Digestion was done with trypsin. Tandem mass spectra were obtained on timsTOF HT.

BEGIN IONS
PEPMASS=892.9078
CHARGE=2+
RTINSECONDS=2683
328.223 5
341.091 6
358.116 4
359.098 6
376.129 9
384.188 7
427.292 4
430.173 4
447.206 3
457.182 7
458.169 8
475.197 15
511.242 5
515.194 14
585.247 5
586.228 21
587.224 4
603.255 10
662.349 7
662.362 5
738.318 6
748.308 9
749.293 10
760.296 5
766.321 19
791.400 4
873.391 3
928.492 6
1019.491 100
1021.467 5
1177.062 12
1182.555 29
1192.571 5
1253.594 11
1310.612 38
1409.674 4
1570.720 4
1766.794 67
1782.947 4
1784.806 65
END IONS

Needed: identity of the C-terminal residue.
Lysine, K.

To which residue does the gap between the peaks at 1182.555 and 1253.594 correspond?
Peak-to-peak difference 71.039; matches alanine (A), residue mass 71.037.

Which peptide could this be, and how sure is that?
QSC[Carbamidomethyl]VGAYPMEC[Carbamidomethyl]LQ[Deamidated]IK, 95%

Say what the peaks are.
358.116 (b3-H2O), 359.098 (b3-NH3), 376.129 (b3), 457.182 (b4-H2O), 458.169 (b4-NH3), 475.197 (b4), 515.194 (b5-NH3), 585.247 (b6-H2O), 586.228 (b6-NH3), 603.255 (b6), 662.349 (y5), 748.308 (b7-H2O), 749.293 (b7-NH3), 760.296 (PMEC[Carbamidomethyl]LQ[Deamidated] internal), 766.321 (b7), 791.400 (y6), 1019.491 (y8), 1182.555 (y9), 1253.594 (y10), 1310.612 (y11), 1409.674 (y12), 1784.806 (prec)

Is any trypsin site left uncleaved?
None were missed.

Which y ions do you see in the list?
y5, y6, y8, y9, y10, y11 and y12.

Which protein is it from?
DUF4377 domain-containing protein (D1631_14440, A0A3M7TIW4), residues 65 to 79; the same sequence is also encoded elsewhere (other genes: 1).